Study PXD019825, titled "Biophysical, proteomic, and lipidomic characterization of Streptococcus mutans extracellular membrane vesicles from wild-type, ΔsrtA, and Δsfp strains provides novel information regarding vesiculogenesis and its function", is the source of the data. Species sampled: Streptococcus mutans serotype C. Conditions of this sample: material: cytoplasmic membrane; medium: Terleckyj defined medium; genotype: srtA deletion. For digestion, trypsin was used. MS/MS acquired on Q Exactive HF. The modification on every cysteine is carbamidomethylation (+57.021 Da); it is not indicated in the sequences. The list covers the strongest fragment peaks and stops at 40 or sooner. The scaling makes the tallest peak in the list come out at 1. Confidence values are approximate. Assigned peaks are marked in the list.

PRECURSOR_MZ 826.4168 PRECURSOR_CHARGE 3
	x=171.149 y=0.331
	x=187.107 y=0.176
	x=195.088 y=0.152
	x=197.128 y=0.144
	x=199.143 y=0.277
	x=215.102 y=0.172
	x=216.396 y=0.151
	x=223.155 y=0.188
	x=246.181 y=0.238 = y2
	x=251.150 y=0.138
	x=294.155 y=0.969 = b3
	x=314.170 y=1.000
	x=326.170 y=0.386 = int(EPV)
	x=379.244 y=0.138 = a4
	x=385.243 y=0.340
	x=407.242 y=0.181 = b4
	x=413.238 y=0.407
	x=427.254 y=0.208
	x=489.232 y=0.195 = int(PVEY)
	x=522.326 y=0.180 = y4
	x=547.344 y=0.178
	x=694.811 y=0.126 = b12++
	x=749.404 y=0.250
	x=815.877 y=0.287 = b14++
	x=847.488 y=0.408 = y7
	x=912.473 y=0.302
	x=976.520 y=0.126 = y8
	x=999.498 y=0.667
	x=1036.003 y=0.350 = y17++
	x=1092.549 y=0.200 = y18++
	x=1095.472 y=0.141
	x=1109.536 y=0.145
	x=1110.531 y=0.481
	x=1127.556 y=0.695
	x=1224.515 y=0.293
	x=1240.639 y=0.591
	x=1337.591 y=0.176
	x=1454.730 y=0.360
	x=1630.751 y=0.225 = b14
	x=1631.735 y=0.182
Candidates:
1. VGHIGMYRDEETLEPVEYLVK - very likely
Elemental formula: C111H173N27O35S
Theoretical neutral mass: 2476.2308 Da
Error: -0.9 ppm
Intensity explained: 33%
Backbone bonds with an ion: 7 of 20
Protein: Uracil phosphoribosyltransferase (upp, Q8DST6)
Protein positions: 97-117
Protein's organism: Streptococcus mutans
Neutral mass: 2476.229 Da
Order not fixed by the main ion series: V1-H3, G5-T12, P15-E17, Y18-L19, V20-K21